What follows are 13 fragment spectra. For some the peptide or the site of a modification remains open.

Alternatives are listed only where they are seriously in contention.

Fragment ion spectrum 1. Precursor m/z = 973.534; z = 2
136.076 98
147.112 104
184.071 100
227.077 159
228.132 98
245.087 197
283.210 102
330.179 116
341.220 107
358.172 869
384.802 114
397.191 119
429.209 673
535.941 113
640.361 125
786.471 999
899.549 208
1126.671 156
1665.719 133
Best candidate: (+43.01)-SNLAYDIVQLPTGLTGIK
Estimated confidence: 40%
Alternative assignments: none close
Fragment assignments: 147.112 -> y1 | 786.471 -> y8 | 899.549 -> y9 | 1126.671 -> y11 | 245.087 -> b2 | 358.172 -> b3 | 429.209 -> b4 | 227.077 -> b2-H2O | 330.179 -> a3 | 228.132 -> NL internal | 341.220 -> IVQ internal | 136.076 -> imm(Y)

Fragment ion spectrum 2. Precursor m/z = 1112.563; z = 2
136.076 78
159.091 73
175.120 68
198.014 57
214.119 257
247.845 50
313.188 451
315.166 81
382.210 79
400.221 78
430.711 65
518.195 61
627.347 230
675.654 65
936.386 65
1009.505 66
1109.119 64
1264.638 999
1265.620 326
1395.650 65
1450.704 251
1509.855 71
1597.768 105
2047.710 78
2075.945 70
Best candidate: (+43.01)-GLVSQVFWPGTFTQEVMVR
Estimated confidence: 40%
Alternative assignments: none close
Fragment assignments: 175.120 -> y1 | 1009.505 -> y8 | 1264.638 -> y11 | 1450.704 -> y12 | 1597.768 -> y13 | 214.119 -> b2 | 313.188 -> b3 | 400.221 -> b4 | 627.347 -> b6 | 382.210 -> b4-H2O | 315.166 -> VSQ internal | 159.091 -> imm(W)

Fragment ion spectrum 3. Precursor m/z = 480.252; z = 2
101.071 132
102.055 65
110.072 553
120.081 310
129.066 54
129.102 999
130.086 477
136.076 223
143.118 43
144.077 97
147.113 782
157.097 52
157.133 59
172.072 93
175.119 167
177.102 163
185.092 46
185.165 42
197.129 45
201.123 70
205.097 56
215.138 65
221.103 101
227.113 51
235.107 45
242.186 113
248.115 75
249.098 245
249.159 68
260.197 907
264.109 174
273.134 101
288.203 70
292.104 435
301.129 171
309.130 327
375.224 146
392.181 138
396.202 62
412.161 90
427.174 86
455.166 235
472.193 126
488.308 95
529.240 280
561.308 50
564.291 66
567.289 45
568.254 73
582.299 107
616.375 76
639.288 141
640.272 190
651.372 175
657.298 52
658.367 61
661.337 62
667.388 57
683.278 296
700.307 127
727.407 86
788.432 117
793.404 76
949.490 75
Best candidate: (+43.01)-QHYIDLK
Estimated confidence: 80%
Alternative assignments: none close
Fragment assignments: 147.113 -> y1 | 260.197 -> y2 | 375.224 -> y3 | 488.308 -> y4 | 651.372 -> y5 | 788.432 -> y6 | 172.072 -> b1 | 309.130 -> b2 | 472.193 -> b3 | 700.307 -> b5 | 129.102 -> y1-H2O | 130.086 -> y1-NH3 | 242.186 -> y2-H2O | 292.104 -> b2-NH3 | 455.166 -> b3-NH3 | 568.254 -> b4-NH3 | 683.278 -> b5-NH3 | 144.077 -> a1 | 273.134 -> HY-CO internal | 301.129 -> HY internal | 392.181 -> YID internal | 529.240 -> HYID internal | 101.071 -> imm(Q) | 110.072 -> imm(H) | 136.076 -> imm(Y)

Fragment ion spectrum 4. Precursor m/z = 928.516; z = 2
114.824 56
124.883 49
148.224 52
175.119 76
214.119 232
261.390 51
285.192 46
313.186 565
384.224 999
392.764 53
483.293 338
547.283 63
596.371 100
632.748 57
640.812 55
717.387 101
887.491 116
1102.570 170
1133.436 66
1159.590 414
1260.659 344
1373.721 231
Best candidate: (+43.01)-GLVAVITGGASGLGLATAER
Estimated confidence: 90%
Alternative assignments: none close
Fragment assignments: 175.119 -> y1 | 547.283 -> y5 | 717.387 -> y7 | 887.491 -> y9 | 1102.570 -> y12 | 1159.590 -> y13 | 1260.659 -> y14 | 1373.721 -> y15 | 214.119 -> b2 | 313.186 -> b3 | 384.224 -> b4 | 483.293 -> b5 | 596.371 -> b6 | 285.192 -> a3

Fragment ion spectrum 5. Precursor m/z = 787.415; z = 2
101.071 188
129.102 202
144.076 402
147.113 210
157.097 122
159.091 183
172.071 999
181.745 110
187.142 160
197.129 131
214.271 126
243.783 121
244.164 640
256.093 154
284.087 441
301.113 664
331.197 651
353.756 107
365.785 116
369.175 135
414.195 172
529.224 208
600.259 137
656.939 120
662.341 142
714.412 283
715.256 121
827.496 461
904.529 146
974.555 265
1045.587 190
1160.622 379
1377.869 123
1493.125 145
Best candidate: (+43.01)-QELDAFLAQALSPK
Estimated confidence: 90%
Alternative assignments: none close
Fragment assignments: 147.113 -> y1 | 244.164 -> y2 | 331.197 -> y3 | 714.412 -> y7 | 827.496 -> y8 | 974.555 -> y9 | 1160.622 -> y11 | 172.071 -> b1 | 301.113 -> b2 | 414.195 -> b3 | 529.224 -> b4 | 600.259 -> b5 | 129.102 -> y1-H2O | 284.087 -> b2-NH3 | 144.076 -> a1 | 101.071 -> imm(Q)

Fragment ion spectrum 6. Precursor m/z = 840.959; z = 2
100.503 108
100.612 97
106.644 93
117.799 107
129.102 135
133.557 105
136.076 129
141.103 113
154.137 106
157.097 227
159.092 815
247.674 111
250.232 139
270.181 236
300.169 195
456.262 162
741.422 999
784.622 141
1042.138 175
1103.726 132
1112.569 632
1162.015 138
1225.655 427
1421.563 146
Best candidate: (+43.01)-ILWLNQEPEIQVR
Estimated confidence: 40%
Alternative assignments: none close
Fragment assignments: 741.422 -> y6 | 1112.569 -> y9 | 1225.655 -> y10 | 157.097 -> b1 | 270.181 -> b2 | 456.262 -> b3 | 129.102 -> a1 | 300.169 -> LW internal | 159.092 -> imm(W)

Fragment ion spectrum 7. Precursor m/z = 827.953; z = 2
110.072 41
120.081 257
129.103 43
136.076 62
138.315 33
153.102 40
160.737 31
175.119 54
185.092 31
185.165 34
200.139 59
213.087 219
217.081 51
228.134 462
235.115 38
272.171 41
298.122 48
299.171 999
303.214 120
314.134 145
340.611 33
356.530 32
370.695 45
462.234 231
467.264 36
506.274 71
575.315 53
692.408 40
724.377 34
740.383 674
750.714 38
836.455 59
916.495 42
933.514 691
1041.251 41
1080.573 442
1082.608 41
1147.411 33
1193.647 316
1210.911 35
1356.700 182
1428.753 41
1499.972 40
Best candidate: (+43.01)-AIAYLFPSGLFEKR
Estimated confidence: 85%
Alternative assignments: none close
Fragment assignments: 175.119 -> y1 | 303.214 -> y2 | 692.408 -> y5 | 836.455 -> y7 | 933.514 -> y8 | 467.264 -> y8^2 | 1080.573 -> y9 | 228.134 -> b2 | 299.171 -> b3 | 462.234 -> b4 | 575.315 -> b5 | 916.495 -> y8-NH3 | 200.139 -> a2 | 185.092 -> PS internal | 120.081 -> imm(F) | 136.076 -> imm(Y)

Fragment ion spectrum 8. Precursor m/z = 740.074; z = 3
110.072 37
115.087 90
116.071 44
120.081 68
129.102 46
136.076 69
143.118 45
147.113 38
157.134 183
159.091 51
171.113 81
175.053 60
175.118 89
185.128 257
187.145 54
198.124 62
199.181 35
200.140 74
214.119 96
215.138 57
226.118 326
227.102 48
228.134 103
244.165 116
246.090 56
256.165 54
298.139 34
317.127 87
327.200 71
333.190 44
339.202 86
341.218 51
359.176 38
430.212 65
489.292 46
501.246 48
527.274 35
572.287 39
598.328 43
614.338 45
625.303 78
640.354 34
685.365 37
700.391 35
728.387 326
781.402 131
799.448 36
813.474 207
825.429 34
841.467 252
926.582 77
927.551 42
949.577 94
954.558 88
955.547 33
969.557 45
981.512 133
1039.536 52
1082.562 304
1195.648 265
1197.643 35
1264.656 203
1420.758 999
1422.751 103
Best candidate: unassigned

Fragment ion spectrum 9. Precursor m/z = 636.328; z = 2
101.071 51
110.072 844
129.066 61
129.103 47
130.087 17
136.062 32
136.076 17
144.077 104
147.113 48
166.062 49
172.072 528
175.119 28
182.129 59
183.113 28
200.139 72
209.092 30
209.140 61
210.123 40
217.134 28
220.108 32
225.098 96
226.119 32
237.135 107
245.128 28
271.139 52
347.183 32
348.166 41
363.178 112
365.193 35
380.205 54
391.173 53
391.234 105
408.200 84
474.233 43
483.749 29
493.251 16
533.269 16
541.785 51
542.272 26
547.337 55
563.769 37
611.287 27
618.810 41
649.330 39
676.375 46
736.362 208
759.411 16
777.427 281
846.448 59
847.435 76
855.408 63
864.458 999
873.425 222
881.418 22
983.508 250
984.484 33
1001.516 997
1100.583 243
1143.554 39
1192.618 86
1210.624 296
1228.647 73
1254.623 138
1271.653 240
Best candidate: (+43.01)-QVHSTERPFK
Estimated confidence: 90%
Alternative assignments: none close
Fragment assignments: 147.113 -> y1 | 391.234 -> y3 | 547.337 -> y4 | 676.375 -> y5 | 777.427 -> y6 | 864.458 -> y7 | 1001.516 -> y8 | 1100.583 -> y9 | 172.072 -> b1 | 271.139 -> b2 | 408.200 -> b3 | 881.418 -> b7 | 129.103 -> y1-H2O | 130.087 -> y1-NH3 | 759.411 -> y6-H2O | 846.448 -> y7-H2O | 847.435 -> y7-NH3 | 983.508 -> y8-H2O | 984.484 -> y8-NH3 | 541.785 -> y9-H2O^2 | 391.173 -> b3-NH3 | 144.077 -> a1 | 380.205 -> a3 | 1271.653 -> precursor | 209.140 -> VH-CO internal | 217.134 -> PF-CO internal | 225.098 -> HS internal | 237.135 -> VH internal | 245.128 -> PF internal | 474.233 -> STER internal | 101.071 -> imm(Q) | 110.072 -> imm(H)

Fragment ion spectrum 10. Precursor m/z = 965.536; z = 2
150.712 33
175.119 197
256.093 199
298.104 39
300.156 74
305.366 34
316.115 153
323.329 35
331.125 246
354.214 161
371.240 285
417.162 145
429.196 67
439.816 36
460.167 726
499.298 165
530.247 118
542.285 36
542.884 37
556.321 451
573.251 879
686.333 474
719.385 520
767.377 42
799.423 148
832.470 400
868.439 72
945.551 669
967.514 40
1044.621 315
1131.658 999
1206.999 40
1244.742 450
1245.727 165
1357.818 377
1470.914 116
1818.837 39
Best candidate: (+43.01)-TEGELLLSVLLYGQPVR
Estimated confidence: 90%
Alternative assignments: none close
Fragment assignments: 175.119 -> y1 | 371.240 -> y3 | 499.298 -> y4 | 556.321 -> y5 | 719.385 -> y6 | 832.470 -> y7 | 945.551 -> y8 | 1044.621 -> y9 | 1131.658 -> y10 | 1244.742 -> y11 | 1357.818 -> y12 | 1470.914 -> y13 | 331.125 -> b3 | 460.167 -> b4 | 573.251 -> b5 | 686.333 -> b6 | 799.423 -> b7 | 354.214 -> y3-NH3 | 256.093 -> b2-H2O | 868.439 -> b8-H2O | 967.514 -> b9-H2O | 298.104 -> EGE-H2O internal | 300.156 -> GEL internal | 316.115 -> EGE internal | 429.196 -> EGEL internal

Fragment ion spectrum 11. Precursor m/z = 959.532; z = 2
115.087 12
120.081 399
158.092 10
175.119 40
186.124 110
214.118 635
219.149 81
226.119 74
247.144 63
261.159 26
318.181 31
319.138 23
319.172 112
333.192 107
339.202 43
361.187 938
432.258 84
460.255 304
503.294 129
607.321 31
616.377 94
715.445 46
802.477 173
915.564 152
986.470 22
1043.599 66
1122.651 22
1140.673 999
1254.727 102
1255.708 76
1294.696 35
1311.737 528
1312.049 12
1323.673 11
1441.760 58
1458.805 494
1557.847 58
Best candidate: (+43.01)-GIFVFGNPQLSVIALGSR
Estimated confidence: 85%
Alternative assignments: none close
Fragment assignments: 175.119 -> y1 | 319.172 -> y3 | 432.258 -> y4 | 503.294 -> y5 | 616.377 -> y6 | 715.445 -> y7 | 802.477 -> y8 | 915.564 -> y9 | 1140.673 -> y11 | 1311.737 -> y13 | 1458.805 -> y14 | 214.118 -> b2 | 361.187 -> b3 | 460.255 -> b4 | 607.321 -> b5 | 158.092 -> y1-NH3 | 1122.651 -> y11-H2O | 986.470 -> b9-NH3 | 186.124 -> a2 | 333.192 -> a3 | 219.149 -> FV-CO internal | 226.119 -> PQ internal | 247.144 -> FV internal | 261.159 -> IF internal | 319.138 -> FGN internal | 339.202 -> PQL internal | 120.081 -> imm(F)

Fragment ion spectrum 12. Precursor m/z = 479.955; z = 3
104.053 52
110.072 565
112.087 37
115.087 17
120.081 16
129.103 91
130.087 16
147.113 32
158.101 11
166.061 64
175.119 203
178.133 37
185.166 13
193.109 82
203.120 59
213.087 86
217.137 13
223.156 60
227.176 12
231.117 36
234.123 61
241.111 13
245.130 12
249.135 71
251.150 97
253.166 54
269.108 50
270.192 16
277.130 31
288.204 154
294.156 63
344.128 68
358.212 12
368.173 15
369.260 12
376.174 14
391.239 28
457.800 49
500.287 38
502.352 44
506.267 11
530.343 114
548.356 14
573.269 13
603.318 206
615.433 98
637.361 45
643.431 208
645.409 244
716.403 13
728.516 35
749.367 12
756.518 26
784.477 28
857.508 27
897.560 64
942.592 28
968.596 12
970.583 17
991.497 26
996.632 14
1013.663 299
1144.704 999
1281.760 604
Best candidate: (+43.01)-LHMVLRPFLLR
Estimated confidence: 85%
Alternative assignments: none close
Fragment assignments: 175.119 -> y1 | 288.204 -> y2 | 548.356 -> y4 | 645.409 -> y5 | 457.800 -> y7^2 | 1013.663 -> y8 | 1144.704 -> y9 | 1281.760 -> y10 | 294.156 -> b2 | 270.192 -> y2-H2O | 530.343 -> y4-H2O | 784.477 -> y6-NH3 | 897.560 -> y7-NH3 | 996.632 -> y8-NH3 | 129.103 -> a1 | 203.120 -> MV-CO internal | 227.176 -> LL internal | 231.117 -> MV internal | 241.111 -> HM-CO internal | 245.130 -> PF internal | 269.108 -> HM internal | 358.212 -> PFL internal | 368.173 -> HMV internal | 369.260 -> VLR internal | 104.053 -> imm(M) | 110.072 -> imm(H) | 112.087 -> imm(R-NH3) | 120.081 -> imm(F)

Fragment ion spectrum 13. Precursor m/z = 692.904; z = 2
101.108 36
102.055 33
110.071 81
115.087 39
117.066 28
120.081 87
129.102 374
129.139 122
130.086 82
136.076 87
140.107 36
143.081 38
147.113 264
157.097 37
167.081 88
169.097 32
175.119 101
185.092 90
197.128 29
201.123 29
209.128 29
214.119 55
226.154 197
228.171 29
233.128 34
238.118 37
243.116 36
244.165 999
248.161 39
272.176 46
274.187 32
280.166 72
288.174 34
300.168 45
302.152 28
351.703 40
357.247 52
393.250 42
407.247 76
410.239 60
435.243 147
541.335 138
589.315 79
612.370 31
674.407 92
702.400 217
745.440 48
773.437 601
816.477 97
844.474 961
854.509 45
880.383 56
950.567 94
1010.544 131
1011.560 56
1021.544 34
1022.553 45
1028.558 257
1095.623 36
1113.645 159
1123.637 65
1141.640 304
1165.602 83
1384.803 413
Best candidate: (+28.03)-KMFPGLAAPSLPK
Estimated confidence: 80%
Alternative assignments: K(+28.03)MFPGLAAPSLPK 5%
Positional isomers that this scan does not fully resolve.
Fragment assignments, taking the likeliest candidate: 147.113 -> y1 | 244.165 -> y2 | 357.247 -> y3 | 541.335 -> y5 | 612.370 -> y6 | 950.567 -> y10 | 288.174 -> b2 | 435.243 -> b3 | 589.315 -> b5 | 702.400 -> b6 | 351.703 -> b6^2 | 773.437 -> b7 | 844.474 -> b8 | 1028.558 -> b10 | 1141.640 -> b11 | 129.102 -> y1-H2O | 130.086 -> y1-NH3 | 226.154 -> y2-H2O | 1010.544 -> b10-H2O | 1123.637 -> b11-H2O | 129.139 -> a1 | 407.247 -> a3 | 674.407 -> a6 | 745.440 -> a7 | 816.477 -> a8 | 1113.645 -> a11 | 1384.803 -> precursor | 115.087 -> AA-CO internal | 143.081 -> AA internal | 157.097 -> PS-CO internal | 167.081 -> PS-H2O internal | 169.097 -> AP internal | 185.092 -> PS internal | 201.123 -> SL internal | 302.152 -> FPG internal | 410.239 -> PGLAA internal | 101.108 -> imm(K) | 120.081 -> imm(F)

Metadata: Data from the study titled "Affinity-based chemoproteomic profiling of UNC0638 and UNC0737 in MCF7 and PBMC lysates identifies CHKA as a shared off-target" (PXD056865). Source organism: Homo sapiens. Affinity-based chemoproteomics was used to find protein targets of the G9a/GLP inhibitor UNC0638 and its inactive control UNC0737. A biotinylated UNC0638 analogue on streptavidin beads enriched binders from MCF7 or PBMC lysates pre-incubated with DMSO, UNC0638 or UNC0737 as competitors. The enzyme used for digestion was trypsin. Mass spectrometer used: Q Exactive. Fragment m/z values are singly charged equivalents where a charge could be assigned, and as recorded otherwise.